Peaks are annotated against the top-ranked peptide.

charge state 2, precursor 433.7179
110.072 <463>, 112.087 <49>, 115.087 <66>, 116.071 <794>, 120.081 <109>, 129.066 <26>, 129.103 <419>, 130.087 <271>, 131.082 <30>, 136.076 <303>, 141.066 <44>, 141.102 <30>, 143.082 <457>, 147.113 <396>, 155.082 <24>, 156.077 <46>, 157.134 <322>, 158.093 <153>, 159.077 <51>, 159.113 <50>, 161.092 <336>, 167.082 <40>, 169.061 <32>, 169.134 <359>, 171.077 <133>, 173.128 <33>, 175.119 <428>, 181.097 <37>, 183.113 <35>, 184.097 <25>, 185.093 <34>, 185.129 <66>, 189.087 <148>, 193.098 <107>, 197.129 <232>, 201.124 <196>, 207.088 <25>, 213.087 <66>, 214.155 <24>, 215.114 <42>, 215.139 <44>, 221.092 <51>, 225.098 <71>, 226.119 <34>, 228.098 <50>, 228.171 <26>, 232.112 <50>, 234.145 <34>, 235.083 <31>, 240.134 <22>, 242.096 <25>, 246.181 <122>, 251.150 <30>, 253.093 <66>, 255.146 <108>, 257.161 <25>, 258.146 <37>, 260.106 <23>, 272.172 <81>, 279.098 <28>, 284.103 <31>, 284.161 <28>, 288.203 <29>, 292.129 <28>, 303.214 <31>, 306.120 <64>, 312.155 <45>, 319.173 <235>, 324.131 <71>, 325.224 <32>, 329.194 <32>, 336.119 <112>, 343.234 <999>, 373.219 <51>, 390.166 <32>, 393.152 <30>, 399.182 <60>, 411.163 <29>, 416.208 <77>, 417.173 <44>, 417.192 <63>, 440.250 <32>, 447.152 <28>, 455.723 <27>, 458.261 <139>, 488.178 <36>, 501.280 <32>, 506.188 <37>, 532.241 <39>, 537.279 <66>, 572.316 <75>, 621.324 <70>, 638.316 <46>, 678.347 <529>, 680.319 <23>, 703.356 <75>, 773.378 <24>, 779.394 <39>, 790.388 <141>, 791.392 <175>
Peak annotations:
- 147.11: y1
- 246.18: y2
- 343.23: y3
- 458.26: y4
- 621.32: y5
- 678.35: y6
- 779.39: y7
- 189.09: b2
- 129.10: y1-H2O
- 130.09: y1-NH3
- 228.17: y2-H2O
- 325.22: y3-H2O
- 440.25: y4-H2O
- 171.08: b2-H2O
- 228.10: b3-H2O
- 506.19: b5-H2O
- 161.09: a2
- 312.16: int. DPV
- 336.12: int. GYD
- 136.08: imm Y
Likeliest peptide: STGYDPVK (0.99)
PTMs: none | Theoretical neutral mass: 865.4181 Da | Precursor mass error: +3.6 ppm | Intensity explained: 38% | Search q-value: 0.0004 | Protein: SUMO-activating enzyme subunit 2 (Uba2, Q9Z1F9) | Organism: Mus musculus | Measured neutral mass: 865.421 Da | Order not fixed by the main ion series: none
Another precursor seems to contribute: ALADHSMAQTPR [z=3] - y1 175.12, b2 185.13, y2 272.17, y3 373.22, y4 501.28, y5 572.32, y6 703.36, y7 790.39

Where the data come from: The analysed material came from Mus musculus. Recorded for this sample: strain: C57BL/6J; material: isolated lung alveolar type 2 cells; genotype: wild type (WT/CreERT). Proteolysis: trypsin. Acquired on Q Exactive HF with HCD.